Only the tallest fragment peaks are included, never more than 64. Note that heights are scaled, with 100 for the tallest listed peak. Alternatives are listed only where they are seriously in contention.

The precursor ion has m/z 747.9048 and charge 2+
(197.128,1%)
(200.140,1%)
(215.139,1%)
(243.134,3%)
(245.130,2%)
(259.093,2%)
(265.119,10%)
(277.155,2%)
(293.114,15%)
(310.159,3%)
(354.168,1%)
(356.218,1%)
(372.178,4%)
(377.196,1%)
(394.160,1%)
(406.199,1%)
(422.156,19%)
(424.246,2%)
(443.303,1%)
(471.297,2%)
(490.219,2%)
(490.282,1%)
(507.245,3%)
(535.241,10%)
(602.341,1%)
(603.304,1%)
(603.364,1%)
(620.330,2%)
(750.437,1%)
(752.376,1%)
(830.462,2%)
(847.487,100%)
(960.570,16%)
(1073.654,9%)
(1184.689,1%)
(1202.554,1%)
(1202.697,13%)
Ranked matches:
- YEELIPFLLMAR (very high)
Mass error: -0.1 ppm
Share of listed intensity explained: 93%
Bonds covered: 8 of 11
Taxon: Saccharomyces cerevisiae
Order not fixed by the main ion series: Y1-E2, M10-R12
Matched peaks:
(197.128,1%) none
(200.140,1%) none
(215.139,1%) internal-EL-CO
(243.134,3%) internal-EL
(245.130,2%) internal-PF
(259.093,2%) internal-EE
(265.119,10%) a2
(277.155,2%) none
(293.114,15%) b2
(310.159,3%) none
(354.168,1%) internal-EEL-H2O
(356.218,1%) internal-ELI
(372.178,4%) internal-EEL
(377.196,1%) y3
(394.160,1%) a3
(406.199,1%) none
(422.156,19%) b3
(424.246,2%) y7 2+
(443.303,1%) none
(471.297,2%) internal-LIPF
(490.219,2%) none
(490.282,1%) y4
(507.245,3%) a4
(535.241,10%) b4
(602.341,1%) internal-PFLLM
(603.304,1%) none
(603.364,1%) y5
(620.330,2%) none
(750.437,1%) y6
(752.376,1%) none
(830.462,2%) y7-NH3
(847.487,100%) y7
(960.570,16%) y8
(1073.654,9%) y9
(1184.689,1%) y10-H2O
(1202.554,1%) none
(1202.697,13%) y10

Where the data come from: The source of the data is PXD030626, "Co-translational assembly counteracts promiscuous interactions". organism=Saccharomyces cerevisiae. Sample details: material: affinity pull-down eluate. The digesting enzyme was trypsin. The experiment used Orbitrap Fusion Lumos as its mass spectrometer. Where isotope peaks gave a fragment's charge, it was converted to its singly charged m/z.